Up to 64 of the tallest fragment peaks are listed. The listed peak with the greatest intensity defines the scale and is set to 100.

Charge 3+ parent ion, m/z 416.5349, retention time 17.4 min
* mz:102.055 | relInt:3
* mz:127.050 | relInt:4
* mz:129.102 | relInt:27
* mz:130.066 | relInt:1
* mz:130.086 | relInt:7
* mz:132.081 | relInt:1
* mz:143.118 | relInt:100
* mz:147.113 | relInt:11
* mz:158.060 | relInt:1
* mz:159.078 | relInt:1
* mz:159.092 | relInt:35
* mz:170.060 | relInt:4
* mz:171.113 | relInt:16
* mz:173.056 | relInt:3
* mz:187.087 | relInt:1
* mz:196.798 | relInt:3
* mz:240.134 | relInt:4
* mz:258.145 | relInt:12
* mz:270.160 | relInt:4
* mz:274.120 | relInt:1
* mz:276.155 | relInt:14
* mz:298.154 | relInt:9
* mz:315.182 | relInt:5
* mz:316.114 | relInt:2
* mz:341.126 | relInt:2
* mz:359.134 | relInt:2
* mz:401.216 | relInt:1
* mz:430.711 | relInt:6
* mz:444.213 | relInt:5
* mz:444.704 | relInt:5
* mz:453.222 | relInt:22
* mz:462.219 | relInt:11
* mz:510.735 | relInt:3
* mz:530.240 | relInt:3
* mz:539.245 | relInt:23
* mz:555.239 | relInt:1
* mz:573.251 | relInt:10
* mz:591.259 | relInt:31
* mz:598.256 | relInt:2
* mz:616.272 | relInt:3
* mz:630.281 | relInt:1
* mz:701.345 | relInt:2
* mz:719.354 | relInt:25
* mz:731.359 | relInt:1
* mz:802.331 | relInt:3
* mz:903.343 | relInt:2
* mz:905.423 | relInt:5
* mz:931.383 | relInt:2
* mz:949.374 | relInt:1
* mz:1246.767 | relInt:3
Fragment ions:
147.113: y1+ +K
276.155: y2+ +E
462.219: y4+ +GE
591.259: y5+ +E
719.354: y6+ +K
453.222: y7++ +W
510.735: y8++ +D
539.245: y9++ +G
171.113: b2+ +GL
129.102: y1-H2O+
130.086: y1-NH3+
258.145: y2-H2O+
130.066: y2-NH3++
444.213: y4-H2O+
573.251: y5-H2O+
701.345: y6-H2O+
444.704: y7-NH3++
530.240: y9-H2O++
143.118: a2+
173.056: int(GD)
315.182: int(WK)
316.114: int(EGE)
359.134: int(GDW)
102.055: imm(E)
159.092: imm(W)
Sequences that fit:
1. GLGDWKEGEEK - 0.99
Modifications: none | Formula: C54H82N14O20 | Precursor error: -0.1 ppm | Matched intensity: 85% | Cleavages seen: 8 of 10 | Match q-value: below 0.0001 | Protein match: glutamate--tRNA ligase (SMACR_05130, A0A8S8ZMM9) | Protein positions: 596-606 | Organism: Sordaria macrospora | Precursor neutral mass: 1246.583 Da | Order not shown by the fragments: G1-L2, G8-E9

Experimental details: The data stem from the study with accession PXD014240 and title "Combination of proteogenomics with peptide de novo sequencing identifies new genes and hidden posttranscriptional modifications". The analysed material came from Sordaria macrospora. The protease here was trypsin.